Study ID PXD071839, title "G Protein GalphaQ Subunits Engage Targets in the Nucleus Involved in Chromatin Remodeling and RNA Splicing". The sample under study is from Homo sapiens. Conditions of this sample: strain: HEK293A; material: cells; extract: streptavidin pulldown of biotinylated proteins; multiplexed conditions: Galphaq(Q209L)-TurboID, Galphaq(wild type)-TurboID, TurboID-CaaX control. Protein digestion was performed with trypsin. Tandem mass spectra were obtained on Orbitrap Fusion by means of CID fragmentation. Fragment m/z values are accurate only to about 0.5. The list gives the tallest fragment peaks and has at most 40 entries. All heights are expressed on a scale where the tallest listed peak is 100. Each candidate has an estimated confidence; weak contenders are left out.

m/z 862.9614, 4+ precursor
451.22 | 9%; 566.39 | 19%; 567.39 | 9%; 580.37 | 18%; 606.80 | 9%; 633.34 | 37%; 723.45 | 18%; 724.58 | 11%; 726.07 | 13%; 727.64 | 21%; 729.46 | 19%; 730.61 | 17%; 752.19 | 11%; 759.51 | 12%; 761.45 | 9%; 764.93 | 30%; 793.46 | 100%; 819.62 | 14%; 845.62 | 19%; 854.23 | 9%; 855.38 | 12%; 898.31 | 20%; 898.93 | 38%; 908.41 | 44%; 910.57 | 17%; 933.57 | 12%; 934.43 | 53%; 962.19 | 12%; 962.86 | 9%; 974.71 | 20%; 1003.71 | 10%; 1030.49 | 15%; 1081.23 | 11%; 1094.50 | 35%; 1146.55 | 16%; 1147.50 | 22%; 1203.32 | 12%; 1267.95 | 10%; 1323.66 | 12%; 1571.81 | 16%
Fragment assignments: 451.22 y1 | 566.39 y2 | 567.39 y2 iso1 | 726.07 y12(3+) | 729.46 y3 | 752.19 b11(2+) | 845.62 b5 | 1030.49 y5 | 1146.55 b15(2+) | 1267.95 b17(2+)
Hits:
* [+304.2071]-VQALEEANN[+0.9840]DLENK[+304.2071]IQDWYDK[+304.2071] | 35%
* [+304.2071]-VQALEEANNDLENK[+304.2071]IQDWYDK[+304.2071] with an M+1 precursor | 30%
* [+304.2071]-VQALEEANNDLEN[+0.9840]K[+304.2071]IQDWYDK[+304.2071] | 15%
* [+304.2071]-VQALEEAN[+0.9840]NDLENK[+304.2071]IQDWYDK[+304.2071] | 15%
From protein: Keratin, type I cytoskeletal 9 (KRT9, P35527)
Measured neutral mass: 3447.816 Da